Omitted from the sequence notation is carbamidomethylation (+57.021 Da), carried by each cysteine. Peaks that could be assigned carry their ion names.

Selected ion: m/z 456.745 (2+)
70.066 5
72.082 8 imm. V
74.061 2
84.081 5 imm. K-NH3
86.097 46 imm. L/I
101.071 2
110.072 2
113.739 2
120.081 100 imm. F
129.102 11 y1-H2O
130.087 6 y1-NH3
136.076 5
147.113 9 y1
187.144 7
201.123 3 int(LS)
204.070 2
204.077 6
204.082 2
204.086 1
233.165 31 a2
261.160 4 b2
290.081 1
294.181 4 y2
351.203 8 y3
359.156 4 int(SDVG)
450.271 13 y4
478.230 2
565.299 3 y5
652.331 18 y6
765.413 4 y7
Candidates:
* FLSDVGFK - 99%
Formula: C44H65N9O12
Explained intensity: 88%
Bond coverage: 7 of 7
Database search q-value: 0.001
Observed mass: 911.475 Da

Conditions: Protease for the digest: trypsin. These spectra were measured on Q Exactive.